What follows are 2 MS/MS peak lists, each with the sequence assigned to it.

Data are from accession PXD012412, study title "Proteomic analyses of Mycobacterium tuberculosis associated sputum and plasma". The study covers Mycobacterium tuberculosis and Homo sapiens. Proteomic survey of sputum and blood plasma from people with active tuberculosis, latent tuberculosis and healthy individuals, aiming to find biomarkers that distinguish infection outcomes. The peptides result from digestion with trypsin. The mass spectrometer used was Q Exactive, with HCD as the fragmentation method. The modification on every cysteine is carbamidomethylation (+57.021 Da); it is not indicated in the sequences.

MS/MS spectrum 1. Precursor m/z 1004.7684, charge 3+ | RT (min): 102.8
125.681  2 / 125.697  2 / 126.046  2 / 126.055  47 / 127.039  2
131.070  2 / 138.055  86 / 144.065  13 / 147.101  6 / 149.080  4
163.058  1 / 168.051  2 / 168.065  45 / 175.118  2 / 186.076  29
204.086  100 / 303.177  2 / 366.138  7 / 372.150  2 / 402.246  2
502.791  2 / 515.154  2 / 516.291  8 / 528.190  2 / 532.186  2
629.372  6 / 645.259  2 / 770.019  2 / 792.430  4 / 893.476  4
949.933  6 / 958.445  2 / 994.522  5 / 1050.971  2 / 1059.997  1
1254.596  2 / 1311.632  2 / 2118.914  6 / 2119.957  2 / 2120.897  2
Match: QDQCIYN(HexNAc3Hex3)TTYLNVQR isolated at M+1 - very likely
Peaks accounted for:
- y_1, 175.118
- y_2, 303.177
- y_3, 402.246
- y_4, 516.291
- y_5, 629.372
- y_6, 792.430
- y_7, 893.476
- y_8, 994.522
- b_3, 372.150
- b_4, 532.186
- b_5, 645.259
- y_10-NH3, 1254.596
- b_4-NH3, 515.154
- HexNAc fragment, 138.055
- HexNAc fragment, 144.065
- HexNAc-2H2O, 168.065
- HexNAc-H2O, 186.076
- HexNAc, 204.086
- HexHexNAc, 366.138
- Hex2HexNAc, 528.190
- Y0²⁺, 958.445
- Y1²⁺, 1059.997

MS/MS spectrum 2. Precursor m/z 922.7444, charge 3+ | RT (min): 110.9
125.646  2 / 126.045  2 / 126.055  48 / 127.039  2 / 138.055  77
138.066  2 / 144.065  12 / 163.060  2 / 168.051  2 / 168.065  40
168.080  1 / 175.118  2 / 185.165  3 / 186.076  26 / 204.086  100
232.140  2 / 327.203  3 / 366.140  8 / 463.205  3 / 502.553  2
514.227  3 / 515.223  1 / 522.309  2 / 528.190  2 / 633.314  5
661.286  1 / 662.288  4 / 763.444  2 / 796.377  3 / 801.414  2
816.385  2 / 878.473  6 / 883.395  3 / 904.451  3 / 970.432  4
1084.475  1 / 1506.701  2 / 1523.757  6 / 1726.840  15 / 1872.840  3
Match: LVNLNSSYGLCAGR, glycosylated (about 1241 Da of glycan, composition uncertain), taking the precursor as the M+1 isotope peak - very likely
Peaks accounted for:
- y_1, 175.118
- y_2, 232.140
- y_4, 463.205
- y_6, 633.314
- y_7, 796.377
- y_8, 883.395
- y_9, 970.432
- y_10, 1084.475
- b_3, 327.203
- a_2, 185.165
- HexNAc fragment, 138.055
- HexNAc fragment, 144.065
- HexNAc-2H2O, 168.065
- HexNAc-H2O, 186.076
- HexNAc, 204.086
- HexHexNAc, 366.140
- Hex2HexNAc, 528.190
- Y0, 1523.757
- Y1, 1726.840